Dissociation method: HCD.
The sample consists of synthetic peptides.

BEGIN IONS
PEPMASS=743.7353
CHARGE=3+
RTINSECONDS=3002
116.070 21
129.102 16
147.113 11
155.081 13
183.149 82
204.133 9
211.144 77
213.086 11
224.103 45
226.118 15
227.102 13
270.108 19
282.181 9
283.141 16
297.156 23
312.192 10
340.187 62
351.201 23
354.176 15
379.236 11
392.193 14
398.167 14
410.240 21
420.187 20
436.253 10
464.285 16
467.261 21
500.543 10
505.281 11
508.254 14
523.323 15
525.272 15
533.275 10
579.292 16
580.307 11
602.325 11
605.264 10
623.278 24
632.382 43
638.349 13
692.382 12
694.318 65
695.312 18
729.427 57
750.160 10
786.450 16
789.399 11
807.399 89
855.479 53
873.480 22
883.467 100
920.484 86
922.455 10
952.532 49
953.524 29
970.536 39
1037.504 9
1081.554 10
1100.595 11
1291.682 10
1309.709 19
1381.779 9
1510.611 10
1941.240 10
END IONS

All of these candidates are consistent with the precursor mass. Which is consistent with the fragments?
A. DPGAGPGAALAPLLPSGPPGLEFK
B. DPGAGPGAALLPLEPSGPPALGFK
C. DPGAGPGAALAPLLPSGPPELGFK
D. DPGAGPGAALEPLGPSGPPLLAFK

B. b and y ions matched in the spectrum: 7 for A, 16 for B, 9 for C and 7 for D.

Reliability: 0.99
Annotation: 129.102 (y1-H2O), 147.113 (y1), 155.081 (internal-PG), 183.149 (internal-LP-CO), 211.144 (internal-LP), 213.086 (b2), 226.118 (internal-PGA), 227.102 (internal-EP), 270.108 (b3), 282.181 (internal-PAL), 283.141 (internal-PGAG), 297.156 (internal-PGAA), 340.187 (internal-PLE), 351.201 (y3), 379.236 (internal-PPAL), 398.167 (b5), 410.240 (internal-PGAAL), 436.253 (internal-PPALG), 464.285 (y4), 523.323 (internal-PGAALL), 605.264 (b8-H2O), 623.278 (b8), 632.382 (y6), 694.318 (b9), 729.427 (y7), 786.450 (y8), 807.399 (b10), 855.479 (y9-H2O), 873.480 (y9), 920.484 (b11), 952.532 (y10-H2O), 970.536 (y10), 1309.709 (y13)